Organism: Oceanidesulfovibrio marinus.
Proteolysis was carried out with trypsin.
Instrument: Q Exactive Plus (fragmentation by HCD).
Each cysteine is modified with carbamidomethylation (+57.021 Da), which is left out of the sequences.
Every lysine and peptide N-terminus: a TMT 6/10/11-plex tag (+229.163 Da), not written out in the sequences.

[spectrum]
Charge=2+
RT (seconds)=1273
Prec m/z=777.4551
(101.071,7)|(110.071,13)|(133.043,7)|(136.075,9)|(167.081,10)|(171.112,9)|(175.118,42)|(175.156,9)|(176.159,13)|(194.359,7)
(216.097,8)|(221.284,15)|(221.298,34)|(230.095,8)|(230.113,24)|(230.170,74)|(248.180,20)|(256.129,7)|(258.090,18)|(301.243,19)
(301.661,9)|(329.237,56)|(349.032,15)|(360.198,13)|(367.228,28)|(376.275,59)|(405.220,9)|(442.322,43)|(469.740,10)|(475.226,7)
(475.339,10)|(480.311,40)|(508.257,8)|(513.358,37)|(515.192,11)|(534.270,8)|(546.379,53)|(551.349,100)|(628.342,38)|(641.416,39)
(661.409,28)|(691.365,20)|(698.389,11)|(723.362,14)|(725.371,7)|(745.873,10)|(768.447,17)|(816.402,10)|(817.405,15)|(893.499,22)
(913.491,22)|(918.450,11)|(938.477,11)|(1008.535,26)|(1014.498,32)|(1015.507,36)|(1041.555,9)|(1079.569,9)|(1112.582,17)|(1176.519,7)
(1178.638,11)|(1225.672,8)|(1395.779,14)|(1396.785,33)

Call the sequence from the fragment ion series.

The precursor at m/z 777.4551, charge 2+, has a neutral mass of 1552.896 Da.

y series | from C-terminus | start H2O + H+ (19.018):
y1 376.275: +357.257 = K(+229.16)
y2 475.339: +99.064 = V
y3 546.379: +71.040 = A
y4 661.409: +115.030 = D
y6 913.491: +252.082 = a gap consistent with D + H
y7 1041.555: +128.064 = Q
y8 1112.582: +71.027 = A
y9 1225.672: +113.090 = L/I
From the last y ion up to MH+: 328.23 = V with the terminal +229.16

Take a proton (1.007) as the start and read the b series from the N-terminus:
b1 329.237: +328.230 = V with the terminal +229.16
b2 442.322: +113.085 = L/I
b3 513.358: +71.036 = A
b4 641.416: +128.058 = Q
b6 893.499: +252.083 = a gap consistent with D + H
b7 1008.535: +115.036 = D
b8 1079.569: +71.034 = A
b9 1178.638: +99.069 = V
MH+ minus water minus the last b ion: 357.25 = K(+229.16)

Sequence with mass gaps: VLAQ(252.083 Da)DAVK. L stands for leucine or isoleucine, which have the same mass.

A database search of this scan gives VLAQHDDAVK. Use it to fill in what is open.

252.083 = HD (calculated 252.086)
The whole peptide comes to 1552.898 Da, against 1552.896 measured.

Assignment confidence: 0.99
Annotated peaks:
- 376.275: y1
- 475.339: y2
- 546.379: y3
- 661.409: y4
- 913.491: y6
- 1041.555: y7
- 1112.582: y8
- 1225.672: y9
- 329.237: b1
- 442.322: b2
- 513.358: b3
- 641.416: b4
- 893.499: b6
- 1008.535: b7
- 1079.569: b8
- 1178.638: b9
- 301.243: a1
- 768.447: p-H2O²⁺
- 101.071: immonium Q
- 110.071: immonium H
- 230.170: cleaved tag
Likely co-fragmented peptide: HIAPCEQSCPTGMPVQER, charge 3, m/z 776.04; its peaks: y1 175.118, b2 480.311, b3 551.349, y5 628.342, y7 816.402, y9 1014.498